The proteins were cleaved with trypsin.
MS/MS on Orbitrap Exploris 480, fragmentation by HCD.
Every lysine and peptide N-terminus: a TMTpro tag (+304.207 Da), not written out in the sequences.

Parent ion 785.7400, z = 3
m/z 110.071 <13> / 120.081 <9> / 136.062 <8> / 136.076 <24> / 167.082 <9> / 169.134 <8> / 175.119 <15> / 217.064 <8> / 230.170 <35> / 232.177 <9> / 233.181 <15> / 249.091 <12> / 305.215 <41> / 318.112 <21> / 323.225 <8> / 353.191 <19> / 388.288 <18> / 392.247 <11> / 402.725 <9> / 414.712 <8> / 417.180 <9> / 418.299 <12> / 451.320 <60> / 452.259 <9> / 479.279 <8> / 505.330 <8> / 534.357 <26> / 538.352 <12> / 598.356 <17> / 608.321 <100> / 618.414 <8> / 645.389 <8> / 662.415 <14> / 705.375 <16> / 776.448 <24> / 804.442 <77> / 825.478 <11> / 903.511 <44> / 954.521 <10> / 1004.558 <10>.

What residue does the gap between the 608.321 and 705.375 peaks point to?
The difference is 97.054, which corresponds to proline (P), residue mass 97.053.

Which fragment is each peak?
[(451.320, "y1+"), (598.356, "y2+"), (392.247, "b1+"), (479.279, "b2+"), (608.321, "b3+"), (705.375, "b4+"), (804.442, "b5+"), (903.511, "b6+"), (1004.558, "b7+"), (534.357, "y2-CH4SO+"), (662.415, "y3-CH4SO+"), (825.478, "y4-CH4SO+"), (954.521, "y5-CH4SO+"), (776.448, "a5+"), (249.091, "internal TM[+15.9949]"), (136.076, "imm(Y)"), (305.215, "cleaved tag")]

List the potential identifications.
SSEPVVTM[+15.9949]SVEYQM[+15.9949]K
Conf.: 0.99

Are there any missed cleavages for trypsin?
Count: 0.

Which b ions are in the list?
b1, b2, b3, b4, b5, b6 and b7.

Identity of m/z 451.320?
You are looking at y1+ at m/z 451.320, which corresponds to the last residue (K), charge 1+.

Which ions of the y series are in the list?
y1 and y2.